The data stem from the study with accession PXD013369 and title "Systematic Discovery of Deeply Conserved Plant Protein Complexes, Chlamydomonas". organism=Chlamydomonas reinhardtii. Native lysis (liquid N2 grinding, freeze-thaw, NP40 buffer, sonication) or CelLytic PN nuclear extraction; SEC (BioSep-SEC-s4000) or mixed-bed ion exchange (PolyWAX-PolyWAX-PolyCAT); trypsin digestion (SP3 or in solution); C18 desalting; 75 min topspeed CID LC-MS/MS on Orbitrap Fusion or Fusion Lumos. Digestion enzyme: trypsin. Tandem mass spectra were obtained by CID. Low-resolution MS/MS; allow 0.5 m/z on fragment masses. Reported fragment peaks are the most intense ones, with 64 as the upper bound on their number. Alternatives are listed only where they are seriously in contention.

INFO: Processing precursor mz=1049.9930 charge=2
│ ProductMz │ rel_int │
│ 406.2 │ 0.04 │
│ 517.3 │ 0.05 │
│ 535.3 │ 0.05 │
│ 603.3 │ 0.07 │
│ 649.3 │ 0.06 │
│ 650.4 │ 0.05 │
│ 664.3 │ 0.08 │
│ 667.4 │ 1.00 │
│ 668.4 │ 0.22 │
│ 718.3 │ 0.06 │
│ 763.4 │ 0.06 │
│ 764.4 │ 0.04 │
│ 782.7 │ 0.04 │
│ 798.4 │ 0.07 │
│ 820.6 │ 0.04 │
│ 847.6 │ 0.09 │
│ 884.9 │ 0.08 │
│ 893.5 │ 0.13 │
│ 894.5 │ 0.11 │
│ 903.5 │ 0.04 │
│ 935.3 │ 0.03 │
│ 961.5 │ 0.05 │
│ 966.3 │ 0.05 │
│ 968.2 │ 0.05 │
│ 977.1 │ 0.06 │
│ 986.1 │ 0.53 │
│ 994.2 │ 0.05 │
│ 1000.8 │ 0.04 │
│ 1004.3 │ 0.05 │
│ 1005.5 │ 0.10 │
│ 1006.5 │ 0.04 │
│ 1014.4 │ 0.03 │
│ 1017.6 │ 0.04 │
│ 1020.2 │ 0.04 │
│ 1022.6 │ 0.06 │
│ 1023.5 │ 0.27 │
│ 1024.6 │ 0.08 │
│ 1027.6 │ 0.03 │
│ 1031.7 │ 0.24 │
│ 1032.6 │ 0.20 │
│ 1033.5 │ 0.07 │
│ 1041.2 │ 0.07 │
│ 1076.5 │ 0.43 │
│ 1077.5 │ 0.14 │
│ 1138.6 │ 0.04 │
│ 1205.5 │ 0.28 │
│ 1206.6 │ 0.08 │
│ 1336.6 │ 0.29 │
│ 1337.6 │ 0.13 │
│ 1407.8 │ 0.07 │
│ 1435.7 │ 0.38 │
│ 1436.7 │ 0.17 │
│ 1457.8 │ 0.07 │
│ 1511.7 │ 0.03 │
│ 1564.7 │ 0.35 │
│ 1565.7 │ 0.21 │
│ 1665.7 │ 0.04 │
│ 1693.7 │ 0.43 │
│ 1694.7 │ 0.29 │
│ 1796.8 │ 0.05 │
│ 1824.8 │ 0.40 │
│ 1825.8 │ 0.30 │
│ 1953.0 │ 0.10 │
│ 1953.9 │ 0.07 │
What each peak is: y3 406.2; y4-H2O 517.3; y4 535.3; b10(2+) 603.3; y5 664.3; b12(2+) 718.3; y6 763.4; b7 798.4; y13-H2O(2+) 820.6; b14(2+) 847.6; y14-H2O(2+) or y14-NH3(2+) 884.9; y14(2+) 893.5; b8 961.5; b16(2+) 977.1; y8-H2O 1005.5; y8 1023.5; y8+i 1024.6; prec-H2O(2+) 1041.2; b9 1076.5; b9+i 1077.5; y9 1138.6; b10 1205.5; b10+i 1206.6; b11 1336.6; b11+i 1337.6; a12 1407.8; b12 1435.7; b12+i 1436.7; y11 1457.8; b13 1564.7; b13+i 1565.7; a14 1665.7; b14 1693.7; b14+i 1694.7; a15 1796.8; b15 1824.8; b15+i 1825.8; b16 1953.0; b16+i 1953.9
Candidate sequences:
#1 LAEQAERYDEMVEEMKK | near certain
Mods: none | Elemental formula: C88H143N23O32S2 | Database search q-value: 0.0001 | Source protein: 14-3-3-like protein (P52908) | Order not fixed by the main ion series: L1-E3, Q4-E6